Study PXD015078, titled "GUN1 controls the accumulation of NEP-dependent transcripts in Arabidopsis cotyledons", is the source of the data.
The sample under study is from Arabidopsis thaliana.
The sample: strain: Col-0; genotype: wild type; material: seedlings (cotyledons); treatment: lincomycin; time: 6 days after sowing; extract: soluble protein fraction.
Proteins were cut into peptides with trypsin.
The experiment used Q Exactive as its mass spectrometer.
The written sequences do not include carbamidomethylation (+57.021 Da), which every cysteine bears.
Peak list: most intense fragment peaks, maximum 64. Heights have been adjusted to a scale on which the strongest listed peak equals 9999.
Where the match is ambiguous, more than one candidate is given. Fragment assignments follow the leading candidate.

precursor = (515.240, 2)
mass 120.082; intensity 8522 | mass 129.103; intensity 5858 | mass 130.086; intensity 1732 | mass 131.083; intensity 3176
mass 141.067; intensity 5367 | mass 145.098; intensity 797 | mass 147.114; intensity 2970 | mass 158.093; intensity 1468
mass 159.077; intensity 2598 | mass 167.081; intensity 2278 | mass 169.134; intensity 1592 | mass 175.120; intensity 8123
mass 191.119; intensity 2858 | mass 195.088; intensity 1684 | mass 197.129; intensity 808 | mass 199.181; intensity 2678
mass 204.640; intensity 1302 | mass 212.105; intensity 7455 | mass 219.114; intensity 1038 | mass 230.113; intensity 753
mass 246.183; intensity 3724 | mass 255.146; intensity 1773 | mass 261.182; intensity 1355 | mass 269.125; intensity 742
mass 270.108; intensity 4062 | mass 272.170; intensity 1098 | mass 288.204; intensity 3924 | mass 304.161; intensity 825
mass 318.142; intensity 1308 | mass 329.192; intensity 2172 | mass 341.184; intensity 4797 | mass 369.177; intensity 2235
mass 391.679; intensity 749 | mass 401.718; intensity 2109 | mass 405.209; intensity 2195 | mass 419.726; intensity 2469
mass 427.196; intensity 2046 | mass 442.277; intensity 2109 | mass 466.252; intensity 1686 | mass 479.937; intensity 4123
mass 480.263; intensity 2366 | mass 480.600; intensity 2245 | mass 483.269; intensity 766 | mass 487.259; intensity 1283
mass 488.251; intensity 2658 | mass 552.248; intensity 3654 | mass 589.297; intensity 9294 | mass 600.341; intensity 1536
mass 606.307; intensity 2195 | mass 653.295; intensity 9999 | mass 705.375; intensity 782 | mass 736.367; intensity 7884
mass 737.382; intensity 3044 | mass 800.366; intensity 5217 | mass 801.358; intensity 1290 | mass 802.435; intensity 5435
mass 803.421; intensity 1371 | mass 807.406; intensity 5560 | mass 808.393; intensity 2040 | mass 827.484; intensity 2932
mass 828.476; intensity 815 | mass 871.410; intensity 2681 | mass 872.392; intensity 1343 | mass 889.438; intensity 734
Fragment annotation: [(653.295, "y5+"), (589.297, "y5-CH4SO+"), (120.082, "Imm-F"), (175.120, "y1+"), (736.367, "y6-CH4SO+"), (212.105, "b3-H2O+"), (807.406, "y7-CH4SO+"), (141.067, "b2-H2O+"), (800.366, "y6+"), (552.248, "y4+"), (131.083, "a2+"), (871.410, "y7+"), (488.251, "y4-CH4SO+"), (159.077, "b2+"), (405.209, "y3+"), (427.196, "y7-H2O++"), (158.093, "y1-NH3+"), (318.142, "y5-H2O++"), (304.161, "y2+"), (230.113, "b3+"), (391.679, "y6-H2O++")]
Putative IDs: {"GTAFTM(+15.99)TER": 0.99}
Molecular formula: C42H68N12O16S
Share of listed intensity explained: 49%
Bonds covered: 7 of 8
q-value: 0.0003
Source protein: NAD-dependent malic enzyme 1, mitochondrial (NAD-ME1, Q9SIU0)
Position in protein: 58-66
Organism: Arabidopsis thaliana
Residues whose order the peaks leave open: G1-T2